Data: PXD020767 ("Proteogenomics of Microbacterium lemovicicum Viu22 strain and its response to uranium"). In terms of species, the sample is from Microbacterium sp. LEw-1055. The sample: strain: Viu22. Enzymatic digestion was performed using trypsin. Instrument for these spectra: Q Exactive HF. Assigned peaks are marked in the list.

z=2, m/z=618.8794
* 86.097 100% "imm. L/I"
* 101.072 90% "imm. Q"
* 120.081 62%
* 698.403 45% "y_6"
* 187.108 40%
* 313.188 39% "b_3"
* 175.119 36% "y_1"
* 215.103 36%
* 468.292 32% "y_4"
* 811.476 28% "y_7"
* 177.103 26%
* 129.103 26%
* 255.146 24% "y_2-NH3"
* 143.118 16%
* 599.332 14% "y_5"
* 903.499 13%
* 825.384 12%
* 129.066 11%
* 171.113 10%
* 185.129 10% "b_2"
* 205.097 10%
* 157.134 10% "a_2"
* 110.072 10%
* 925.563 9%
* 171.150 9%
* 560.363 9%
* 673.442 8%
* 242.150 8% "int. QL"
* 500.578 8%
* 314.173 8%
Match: IAQLIVMPVPR
Posterior probability: 99%
Modified residues: none; Chemical formula: C57H101N15O13S; Explained intensity: 57%; Precursor neutral mass: 1235.744 Da; Order not shown by the fragments: I1-A2, P8-P10